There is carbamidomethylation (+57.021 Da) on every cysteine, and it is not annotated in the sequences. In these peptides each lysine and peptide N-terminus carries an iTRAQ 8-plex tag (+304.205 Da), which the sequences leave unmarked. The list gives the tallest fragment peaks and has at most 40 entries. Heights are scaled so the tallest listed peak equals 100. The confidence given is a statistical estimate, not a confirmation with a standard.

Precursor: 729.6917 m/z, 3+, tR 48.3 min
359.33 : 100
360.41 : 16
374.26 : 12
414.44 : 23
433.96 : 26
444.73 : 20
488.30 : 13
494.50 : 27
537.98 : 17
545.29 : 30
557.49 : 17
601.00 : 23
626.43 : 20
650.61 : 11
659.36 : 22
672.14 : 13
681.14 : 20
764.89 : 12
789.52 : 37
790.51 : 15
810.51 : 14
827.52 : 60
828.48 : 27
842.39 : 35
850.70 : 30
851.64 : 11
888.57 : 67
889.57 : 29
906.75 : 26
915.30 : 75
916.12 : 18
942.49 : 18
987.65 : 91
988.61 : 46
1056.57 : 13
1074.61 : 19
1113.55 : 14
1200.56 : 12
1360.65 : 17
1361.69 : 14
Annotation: 359.33 (y3), 488.30 (y4), 545.29 (y5), 659.36 (y6), 827.52 (y8), 414.44 (y8^2+), 942.49 (y9), 1056.57 (y10), 1113.55 (y11), 557.49 (y11^2+), 1200.56 (y12), 601.00 (y12^2+), 650.61 (y13^2+), 906.75 (y17^2+), 626.43 (b3), 789.52 (b4), 888.57 (b5), 987.65 (b6), 494.50 (b6^2+), 1074.61 (b7), 537.98 (b7^2+), 1360.65 (b10), 681.14 (b10^2+), 764.89 (b12^2+), 850.70 (b14^2+), 915.30 (b15^2+), 810.51 (y8-17), 672.14 (b10-18^2+), 360.41 (y3 isotope), 790.51 (b4 isotope), 828.48 (y8 isotope), 889.57 (b5 isotope), 988.61 (b6 isotope), 1361.69 (b10 isotope)
Sequences that fit:
#1 ASYYVVSGNDPANGEPSR, probability 99%
Mods: only the fixed ones
Error: -0.6 ppm
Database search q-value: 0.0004
Protein: Microtubule-associated protein 1A (Map1a, P34926)
Precursor neutral mass: 2186.053 Da
Residues whose order the peaks leave open: S2-Y3, P11-A12, P16-R18

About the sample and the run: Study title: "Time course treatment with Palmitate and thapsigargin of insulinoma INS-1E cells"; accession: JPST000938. The sample comes from Rattus rattus. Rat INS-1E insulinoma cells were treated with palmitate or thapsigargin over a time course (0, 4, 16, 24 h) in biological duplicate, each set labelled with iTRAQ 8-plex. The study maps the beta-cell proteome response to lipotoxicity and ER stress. Conditions of this sample: material: INS-1E insulinoma cells; strain: INS-1E. Cleaved with trypsin. Mass spectrometer: LTQ Orbitrap Velos. Fragmentation method: CID. Fragment tolerance: 0.5 m/z.